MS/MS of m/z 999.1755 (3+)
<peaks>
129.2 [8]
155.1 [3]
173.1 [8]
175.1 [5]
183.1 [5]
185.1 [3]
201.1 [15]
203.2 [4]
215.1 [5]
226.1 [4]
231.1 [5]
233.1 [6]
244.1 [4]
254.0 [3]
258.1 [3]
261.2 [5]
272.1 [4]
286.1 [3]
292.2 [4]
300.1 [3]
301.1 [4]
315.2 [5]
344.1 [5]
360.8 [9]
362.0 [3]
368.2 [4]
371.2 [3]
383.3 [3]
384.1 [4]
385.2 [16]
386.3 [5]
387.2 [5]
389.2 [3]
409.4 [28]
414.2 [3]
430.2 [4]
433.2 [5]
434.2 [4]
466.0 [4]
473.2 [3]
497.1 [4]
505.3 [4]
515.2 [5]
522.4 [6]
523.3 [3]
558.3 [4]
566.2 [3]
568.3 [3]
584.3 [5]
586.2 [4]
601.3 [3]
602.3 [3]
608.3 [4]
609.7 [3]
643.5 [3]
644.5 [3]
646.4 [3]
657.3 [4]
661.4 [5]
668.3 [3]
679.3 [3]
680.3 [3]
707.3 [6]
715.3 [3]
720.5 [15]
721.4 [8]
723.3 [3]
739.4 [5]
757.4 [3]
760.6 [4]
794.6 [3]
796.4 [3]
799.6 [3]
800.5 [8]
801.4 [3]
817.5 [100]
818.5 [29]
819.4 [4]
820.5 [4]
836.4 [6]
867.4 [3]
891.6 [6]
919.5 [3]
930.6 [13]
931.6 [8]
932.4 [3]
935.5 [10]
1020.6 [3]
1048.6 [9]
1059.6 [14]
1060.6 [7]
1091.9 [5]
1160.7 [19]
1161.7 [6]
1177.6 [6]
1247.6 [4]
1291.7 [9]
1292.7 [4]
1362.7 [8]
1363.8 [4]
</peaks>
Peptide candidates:
- EAAENSLVAYKAASDIAMTELPPTHPIR - 0.99
Modified residues: none | Theoretical neutral mass: 2994.5121 Da | Mass error: -2.5 ppm | Matched intensity: 58% | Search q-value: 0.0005 | Observed mass: 2994.505 Da
What each peak is: a2 at 173.1; y1 at 175.1; b2-H2O at 183.1; b2 at 201.1; y6²⁺ at 360.8; y3 at 385.2; y3 iso1 at 386.3; y7²⁺ at 409.4; b5 at 515.2; y4 at 522.4; y4 iso1 at 523.3; b6-H2O at 584.3; b7 at 715.3; y6 at 720.5; y6 iso1 at 721.4; y7-NH3 at 800.5; y7-NH3 iso1 at 801.4; y7 at 817.5; y7 iso1 at 818.5; y8 at 930.6; y8 iso1 at 931.6; b27-H2O³⁺ or b27-NH3³⁺ at 935.5; b10 at 1048.6; y9 at 1059.6; y9 iso1 at 1060.6; y10 at 1160.7; y10 iso1 at 1161.7; b12 at 1247.6; y11 at 1291.7; y11 iso1 at 1292.7

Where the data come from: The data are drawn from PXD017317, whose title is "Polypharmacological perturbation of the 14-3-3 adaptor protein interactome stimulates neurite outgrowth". Source species: Rattus norvegicus. Sample details: material: cortical neuron lysate; time: 7 days in vitro; extract: GST-14-3-3 epsilon pull-down. Proteins were digested with trypsin. The measurements were made on Orbitrap Fusion. Fragment tolerance: 0.5 m/z.